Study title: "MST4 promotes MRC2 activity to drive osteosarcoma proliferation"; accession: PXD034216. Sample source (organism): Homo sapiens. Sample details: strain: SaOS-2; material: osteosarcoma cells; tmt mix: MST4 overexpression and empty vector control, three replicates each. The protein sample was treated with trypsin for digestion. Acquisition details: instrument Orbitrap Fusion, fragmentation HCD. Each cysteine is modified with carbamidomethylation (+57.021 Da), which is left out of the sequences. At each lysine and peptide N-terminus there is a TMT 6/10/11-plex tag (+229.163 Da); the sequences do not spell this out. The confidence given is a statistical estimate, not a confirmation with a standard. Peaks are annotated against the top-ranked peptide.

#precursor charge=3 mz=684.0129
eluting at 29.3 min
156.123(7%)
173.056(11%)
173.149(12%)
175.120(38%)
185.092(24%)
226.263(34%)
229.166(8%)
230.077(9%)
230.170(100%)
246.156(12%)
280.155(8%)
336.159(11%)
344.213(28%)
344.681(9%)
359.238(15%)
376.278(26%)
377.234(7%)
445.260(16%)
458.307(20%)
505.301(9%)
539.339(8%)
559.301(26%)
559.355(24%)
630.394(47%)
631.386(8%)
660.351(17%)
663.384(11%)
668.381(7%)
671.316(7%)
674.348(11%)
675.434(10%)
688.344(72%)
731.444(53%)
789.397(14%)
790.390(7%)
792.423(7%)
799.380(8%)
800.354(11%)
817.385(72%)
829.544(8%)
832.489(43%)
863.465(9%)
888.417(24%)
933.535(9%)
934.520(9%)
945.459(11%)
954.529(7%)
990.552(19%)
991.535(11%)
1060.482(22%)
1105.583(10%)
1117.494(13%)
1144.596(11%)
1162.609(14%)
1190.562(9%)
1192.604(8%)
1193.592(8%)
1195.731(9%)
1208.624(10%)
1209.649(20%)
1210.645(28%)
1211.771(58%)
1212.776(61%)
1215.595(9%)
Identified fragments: cleaved tag 230.170 | b5 817.385 | b4 688.344 | y7 731.444 | y6 630.394 | y8 832.489 | y1 175.120 | b1 344.213 | b3 559.301 | y5 559.355 | b6 888.417 | b8 1060.482 | y4 458.307 | y10 990.552 | a4 660.351 | b2 445.260 | y3 359.238 | a5 789.397 | y12 1162.609 | b9 1117.494 | y2 246.156 | int GD 173.056 | b7 945.459 | y12-H2O 1144.596 | b5-NH3 800.354 | y11 1105.583 | y9 933.535 | int GDG 230.077 | b5-H2O 799.380 | b4-NH3 671.316
Best match: NTNEEAGDGTTTATVLAR, 0.99
Modified residues: only the fixed ones
Calculated monoisotopic mass: 2049.0177 Da
Explained intensity: 61%
Bond coverage: 17 of 17
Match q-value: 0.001
Organism: Homo sapiens
Observed mass: 2049.017 Da